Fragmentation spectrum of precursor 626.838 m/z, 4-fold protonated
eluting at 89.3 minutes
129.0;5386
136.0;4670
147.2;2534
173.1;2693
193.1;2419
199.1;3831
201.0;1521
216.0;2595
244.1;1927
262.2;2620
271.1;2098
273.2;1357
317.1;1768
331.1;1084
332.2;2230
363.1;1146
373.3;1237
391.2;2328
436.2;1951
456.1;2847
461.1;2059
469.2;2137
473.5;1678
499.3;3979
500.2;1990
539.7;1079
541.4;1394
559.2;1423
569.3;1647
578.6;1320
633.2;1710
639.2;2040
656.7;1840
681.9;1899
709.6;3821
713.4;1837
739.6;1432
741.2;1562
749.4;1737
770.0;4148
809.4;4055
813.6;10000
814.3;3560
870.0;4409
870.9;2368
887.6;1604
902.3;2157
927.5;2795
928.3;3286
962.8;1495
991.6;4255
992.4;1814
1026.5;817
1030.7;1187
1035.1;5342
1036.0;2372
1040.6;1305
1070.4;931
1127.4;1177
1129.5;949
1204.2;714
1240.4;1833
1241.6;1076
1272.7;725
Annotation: 147.2 y(1), 499.3 y(4), 713.4 y(12)^2+, 770.0 y(13)^2+, 813.6 y(14)^2+, 870.0 y(15)^2+, 927.5 y(16)^2+, 991.6 y(18)^2+, 1035.1 y(19)^2+, 216.0 b(2), 273.2 b(3), 436.2 b(4), 129.0 y(1)-H2O, 1040.6 y(9)-NH3, 199.1 b(2)-NH3, 633.2 b(7)-H2O, 136.0 Y immonium
Assignment: TNGYSGADISIIVRDALMQPVRK - 99%
Modifications: none
Molecular formula: C108H182N32O34S
Explained intensity: 42%
Backbone bonds with an ion: 11 of 22
Measured neutral mass: 2503.323 Da
Order not fixed by the main ion series: T1-N2, G6-A7, I12-Q19, P20-R22

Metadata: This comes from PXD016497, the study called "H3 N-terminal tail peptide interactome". Source species: Xenopus laevis. Conditions of this sample: material: egg extract; extract: biotinylated H3.3 N-terminal tail peptide pull-down, streptavidin beads. The protease here was trypsin. How were the spectra acquired? On Orbitrap Fusion, using HCD. Fragment masses are of low resolution, good to about 0.5 m/z.